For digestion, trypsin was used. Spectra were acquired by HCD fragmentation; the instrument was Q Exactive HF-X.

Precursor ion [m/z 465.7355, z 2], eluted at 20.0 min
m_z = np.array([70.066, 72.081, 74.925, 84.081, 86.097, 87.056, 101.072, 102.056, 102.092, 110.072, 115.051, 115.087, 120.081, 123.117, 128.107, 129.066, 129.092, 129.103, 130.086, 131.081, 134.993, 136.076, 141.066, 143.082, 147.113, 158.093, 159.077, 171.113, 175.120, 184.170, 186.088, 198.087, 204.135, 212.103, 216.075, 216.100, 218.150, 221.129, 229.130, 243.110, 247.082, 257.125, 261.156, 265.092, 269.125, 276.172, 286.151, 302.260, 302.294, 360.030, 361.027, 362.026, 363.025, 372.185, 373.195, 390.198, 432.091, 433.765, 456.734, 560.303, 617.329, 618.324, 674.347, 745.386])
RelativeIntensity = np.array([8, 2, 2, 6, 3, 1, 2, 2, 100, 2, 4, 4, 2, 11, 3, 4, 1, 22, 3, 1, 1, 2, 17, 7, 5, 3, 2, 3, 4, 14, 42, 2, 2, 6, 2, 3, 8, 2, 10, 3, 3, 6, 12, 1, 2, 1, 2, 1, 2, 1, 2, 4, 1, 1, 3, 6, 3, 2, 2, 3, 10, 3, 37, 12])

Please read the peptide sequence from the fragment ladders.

With a charge of 2+, the precursor at m/z 465.7355 amounts to 929.456 Da as a neutral molecule.

Series: y; read from: C-terminus; start: water plus a proton (19.018):
y1 147.113: +128.095 = K
y2 204.135: +57.022 = G
y3 261.156: +57.021 = G
y4 390.198: +129.042 = E
y6 560.303: +170.105 = a gap, perhaps A + V, or G + L/I
y7 617.329: +57.026 = G
y8 674.347: +57.018 = G
y9 745.386: +71.039 = A
Delta (MH+ - last y): 185.08 = a gap, perhaps A + N, or G + Q

From the N-terminus, the b series, with one proton (1.007) as its origin:
b? 115.051: +114.044 = maybe N, or G + G
b? 186.088: +71.037 = A
b? 257.125: +71.037 = A

Result: <gap 114.044>AAGG<gap 170.105>EGGK, incomplete where a mass is shown.

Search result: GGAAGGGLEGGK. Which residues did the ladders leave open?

The gap of 114.044 is GG, calculated 114.043.
The gap of 170.105 is GL, calculated 170.106.
Its calculated mass is 929.457 Da, and the precursor gives 929.456.

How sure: 0.99
Fragment annotation: y1 at 147.113; y2 at 204.135; y3 at 261.156; y4 at 390.198; y6 at 560.303; y7 at 617.329; y8 at 674.347; y9 at 745.386; y9^2 at 373.195; b2 at 115.051; b3 at 186.088; b4 at 257.125; y1-18 at 129.103; y1-17 at 130.086; y4-18 at 372.185; a2 at 87.056; a3 at 158.093; a4 at 229.130; prec-18^2 at 456.734; int(AGGG) at 243.110; immonium K-17 at 84.081; immonium L/I at 86.097; immonium E at 102.056